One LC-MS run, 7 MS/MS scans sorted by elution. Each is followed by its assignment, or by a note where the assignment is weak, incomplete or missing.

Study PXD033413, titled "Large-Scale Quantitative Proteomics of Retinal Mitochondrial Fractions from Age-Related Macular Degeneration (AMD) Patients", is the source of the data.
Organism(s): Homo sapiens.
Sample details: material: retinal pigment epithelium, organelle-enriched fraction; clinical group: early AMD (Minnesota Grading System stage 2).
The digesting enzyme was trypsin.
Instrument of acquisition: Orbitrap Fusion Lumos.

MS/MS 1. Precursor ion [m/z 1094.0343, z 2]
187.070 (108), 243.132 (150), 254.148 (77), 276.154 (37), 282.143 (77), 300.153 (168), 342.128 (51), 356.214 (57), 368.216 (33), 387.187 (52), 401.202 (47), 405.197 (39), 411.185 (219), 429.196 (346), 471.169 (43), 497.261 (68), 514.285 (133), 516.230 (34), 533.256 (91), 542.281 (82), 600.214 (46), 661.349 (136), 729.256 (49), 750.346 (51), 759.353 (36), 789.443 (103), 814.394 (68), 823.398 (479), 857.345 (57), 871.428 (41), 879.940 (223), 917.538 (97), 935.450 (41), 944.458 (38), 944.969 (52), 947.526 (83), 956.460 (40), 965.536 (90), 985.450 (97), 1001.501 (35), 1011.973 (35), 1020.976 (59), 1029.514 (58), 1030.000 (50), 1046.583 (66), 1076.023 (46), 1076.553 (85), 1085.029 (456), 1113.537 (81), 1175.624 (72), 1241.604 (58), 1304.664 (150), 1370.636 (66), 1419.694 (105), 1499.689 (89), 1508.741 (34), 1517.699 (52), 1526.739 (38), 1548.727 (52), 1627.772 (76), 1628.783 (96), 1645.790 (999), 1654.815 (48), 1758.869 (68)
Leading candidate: unidentified

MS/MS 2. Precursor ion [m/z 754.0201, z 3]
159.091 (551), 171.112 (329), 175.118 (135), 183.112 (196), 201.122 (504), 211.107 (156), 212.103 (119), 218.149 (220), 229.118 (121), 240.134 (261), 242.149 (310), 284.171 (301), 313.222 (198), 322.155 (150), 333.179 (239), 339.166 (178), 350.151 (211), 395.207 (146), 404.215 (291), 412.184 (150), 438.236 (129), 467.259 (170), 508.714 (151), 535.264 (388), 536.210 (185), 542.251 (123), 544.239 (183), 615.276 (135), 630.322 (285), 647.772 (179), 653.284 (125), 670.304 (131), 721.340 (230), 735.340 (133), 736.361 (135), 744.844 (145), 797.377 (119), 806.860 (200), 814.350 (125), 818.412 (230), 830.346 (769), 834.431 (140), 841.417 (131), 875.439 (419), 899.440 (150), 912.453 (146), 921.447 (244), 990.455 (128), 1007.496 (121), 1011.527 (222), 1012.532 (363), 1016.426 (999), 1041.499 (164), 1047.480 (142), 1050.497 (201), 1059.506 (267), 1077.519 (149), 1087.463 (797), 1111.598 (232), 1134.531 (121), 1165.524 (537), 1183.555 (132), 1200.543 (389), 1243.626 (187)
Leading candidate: unidentified

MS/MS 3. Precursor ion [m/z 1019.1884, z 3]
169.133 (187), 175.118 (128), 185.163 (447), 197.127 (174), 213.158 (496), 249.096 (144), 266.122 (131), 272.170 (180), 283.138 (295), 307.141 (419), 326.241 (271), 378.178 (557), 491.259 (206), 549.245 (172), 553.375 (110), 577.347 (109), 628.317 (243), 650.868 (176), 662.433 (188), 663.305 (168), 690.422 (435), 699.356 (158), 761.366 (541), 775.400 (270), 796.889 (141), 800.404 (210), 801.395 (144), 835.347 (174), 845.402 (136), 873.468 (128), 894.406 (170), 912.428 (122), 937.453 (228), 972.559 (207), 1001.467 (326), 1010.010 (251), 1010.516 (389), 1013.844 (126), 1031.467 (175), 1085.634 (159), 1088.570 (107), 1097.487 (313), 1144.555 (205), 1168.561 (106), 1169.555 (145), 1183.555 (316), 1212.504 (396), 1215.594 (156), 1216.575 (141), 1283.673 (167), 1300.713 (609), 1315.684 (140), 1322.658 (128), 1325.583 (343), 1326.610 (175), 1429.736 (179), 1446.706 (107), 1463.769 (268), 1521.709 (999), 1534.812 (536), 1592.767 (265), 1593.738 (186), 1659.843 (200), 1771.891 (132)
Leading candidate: no peptide assigned

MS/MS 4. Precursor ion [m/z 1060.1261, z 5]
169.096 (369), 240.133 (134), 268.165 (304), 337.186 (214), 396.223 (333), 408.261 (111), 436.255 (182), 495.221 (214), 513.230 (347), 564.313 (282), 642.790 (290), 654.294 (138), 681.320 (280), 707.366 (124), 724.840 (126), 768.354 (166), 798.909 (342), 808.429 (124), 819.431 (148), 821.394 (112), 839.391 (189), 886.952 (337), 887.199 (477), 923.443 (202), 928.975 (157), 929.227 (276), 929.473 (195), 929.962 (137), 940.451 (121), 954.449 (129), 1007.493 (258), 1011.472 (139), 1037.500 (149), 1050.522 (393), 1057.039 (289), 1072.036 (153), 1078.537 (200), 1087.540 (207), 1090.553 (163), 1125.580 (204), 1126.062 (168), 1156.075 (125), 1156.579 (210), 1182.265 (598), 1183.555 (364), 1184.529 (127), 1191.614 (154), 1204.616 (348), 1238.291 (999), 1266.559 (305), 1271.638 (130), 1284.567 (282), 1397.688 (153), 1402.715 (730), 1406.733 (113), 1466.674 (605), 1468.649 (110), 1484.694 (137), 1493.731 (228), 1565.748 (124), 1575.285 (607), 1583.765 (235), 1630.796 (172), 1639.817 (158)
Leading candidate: no confident match

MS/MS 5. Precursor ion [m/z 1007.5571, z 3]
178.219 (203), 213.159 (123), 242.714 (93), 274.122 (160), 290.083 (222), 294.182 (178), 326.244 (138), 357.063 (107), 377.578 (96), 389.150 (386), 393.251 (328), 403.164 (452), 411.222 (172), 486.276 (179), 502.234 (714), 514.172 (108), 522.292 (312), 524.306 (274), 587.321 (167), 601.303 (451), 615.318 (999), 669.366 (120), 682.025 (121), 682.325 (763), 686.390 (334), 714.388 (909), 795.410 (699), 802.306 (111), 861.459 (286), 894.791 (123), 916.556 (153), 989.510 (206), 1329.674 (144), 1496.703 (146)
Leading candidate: unassigned

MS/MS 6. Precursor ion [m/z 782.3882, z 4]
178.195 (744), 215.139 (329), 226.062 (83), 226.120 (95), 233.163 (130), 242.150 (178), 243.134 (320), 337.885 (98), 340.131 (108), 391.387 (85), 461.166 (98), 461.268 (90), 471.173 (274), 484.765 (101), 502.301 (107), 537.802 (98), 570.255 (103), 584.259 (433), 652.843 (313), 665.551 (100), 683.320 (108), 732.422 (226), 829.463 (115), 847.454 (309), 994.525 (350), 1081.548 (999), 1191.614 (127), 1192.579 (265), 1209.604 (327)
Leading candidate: unassigned

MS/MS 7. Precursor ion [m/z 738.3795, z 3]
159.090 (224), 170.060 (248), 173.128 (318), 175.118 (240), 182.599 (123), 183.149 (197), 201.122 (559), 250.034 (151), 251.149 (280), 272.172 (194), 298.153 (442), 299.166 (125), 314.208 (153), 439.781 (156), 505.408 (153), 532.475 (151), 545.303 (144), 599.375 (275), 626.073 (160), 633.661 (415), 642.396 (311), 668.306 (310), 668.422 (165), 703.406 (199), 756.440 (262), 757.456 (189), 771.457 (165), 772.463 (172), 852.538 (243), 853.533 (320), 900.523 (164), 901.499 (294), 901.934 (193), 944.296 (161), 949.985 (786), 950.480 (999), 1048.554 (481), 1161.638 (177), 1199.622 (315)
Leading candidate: no peptide assigned